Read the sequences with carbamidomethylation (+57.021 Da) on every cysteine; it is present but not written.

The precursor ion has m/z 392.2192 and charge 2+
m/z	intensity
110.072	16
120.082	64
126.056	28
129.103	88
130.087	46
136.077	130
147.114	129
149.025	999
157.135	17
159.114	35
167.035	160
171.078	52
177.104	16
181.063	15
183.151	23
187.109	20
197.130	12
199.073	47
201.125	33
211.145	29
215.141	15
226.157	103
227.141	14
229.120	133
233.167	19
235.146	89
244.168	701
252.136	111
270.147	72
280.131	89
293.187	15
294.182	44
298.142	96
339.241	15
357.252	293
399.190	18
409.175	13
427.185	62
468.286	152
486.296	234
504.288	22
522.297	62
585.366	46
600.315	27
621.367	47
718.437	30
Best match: [-17.0265]-QSVELPK
ID confidence: 99%
Modifications: cyclisation to pyroglutamate on the N-terminus; Error: +8.2 ppm; Bond coverage: 5 of 6; Protein's organism: Homo sapiens; Order not shown by the fragments: Q1-S2
Assigned peaks:
129.103 → y1-18
130.087 → y1-17
147.114 → y1
159.114 → internal-SV-28
171.078 → a2
181.063 → b2-18
183.151 → internal-LP-28
187.109 → internal-SV
199.073 → b2
201.125 → internal-VE-28
211.145 → internal-LP
226.157 → y2-18
227.141 → y2-17
229.120 → internal-VE
244.168 → y2
270.147 → a3
280.131 → b3-18
293.187 → y5^2
298.142 → b3
339.241 → y3-18
357.252 → y3
399.190 → a4
409.175 → b4-18
427.185 → b4
468.286 → y4-18
486.296 → y4
585.366 → y5

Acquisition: Species of origin: Homo sapiens. The peptides result from digestion with trypsin. Fragmentation by HCD.